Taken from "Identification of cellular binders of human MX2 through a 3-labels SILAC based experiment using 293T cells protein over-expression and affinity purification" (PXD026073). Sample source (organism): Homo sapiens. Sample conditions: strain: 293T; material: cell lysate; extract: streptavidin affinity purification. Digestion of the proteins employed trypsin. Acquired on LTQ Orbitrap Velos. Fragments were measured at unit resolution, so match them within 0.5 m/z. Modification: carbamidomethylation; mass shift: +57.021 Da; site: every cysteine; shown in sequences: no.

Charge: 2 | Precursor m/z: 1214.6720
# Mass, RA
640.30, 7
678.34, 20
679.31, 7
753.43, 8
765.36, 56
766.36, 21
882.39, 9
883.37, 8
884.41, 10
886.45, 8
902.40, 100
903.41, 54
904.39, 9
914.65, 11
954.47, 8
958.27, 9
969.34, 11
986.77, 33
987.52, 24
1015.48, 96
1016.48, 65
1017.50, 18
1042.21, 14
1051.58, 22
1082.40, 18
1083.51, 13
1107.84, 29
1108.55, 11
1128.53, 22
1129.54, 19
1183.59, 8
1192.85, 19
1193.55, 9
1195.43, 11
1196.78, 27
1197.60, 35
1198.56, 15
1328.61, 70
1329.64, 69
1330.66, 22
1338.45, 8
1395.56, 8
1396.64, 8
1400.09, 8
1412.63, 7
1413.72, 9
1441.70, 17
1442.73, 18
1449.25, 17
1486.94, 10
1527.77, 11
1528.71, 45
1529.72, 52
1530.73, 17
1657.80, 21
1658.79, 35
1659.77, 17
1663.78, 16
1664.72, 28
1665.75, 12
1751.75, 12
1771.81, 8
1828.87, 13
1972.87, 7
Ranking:
1. TLLEGSGLESIISIIHSSLAEPR[Label:13C(6)] (very high, 99%)
Modified residues: a heavy SILAC label on R23
Precursor error: -0.9 ppm
Matched intensity: 63%
Bonds covered: 12 of 22
Source protein: Fatty acid synthase (FASN, P49327)
Order taken from the database: T1-E4, G5-S6, I12-S13, S18-R23
Matched peaks: 678.34 -> y6 | 765.36 -> y7 | 902.40 -> y8 | 1015.48 -> y9 | 1128.53 -> y10 | 1328.61 -> y12 | 1441.70 -> y13 | 1528.71 -> y14 | 1657.80 -> y15 | 886.45 -> y16(2+) | 914.65 -> y17(2+) | 986.77 -> y19(2+) | 987.52 -> b10 | 1413.72 -> b14 | 1663.78 -> b16 | 884.41 -> y8-18 | 640.30 -> b7-18 | 753.43 -> b8-18 | 882.39 -> b9-18 | 969.34 -> b10-18 | 679.31 -> y6 13C | 766.36 -> y7 13C | 903.41 -> y8 13C | 1016.48 -> y9 13C | 1129.54 -> y10 13C | 1329.64 -> y12 13C | 1442.73 -> y13 13C | 1529.72 -> y14 13C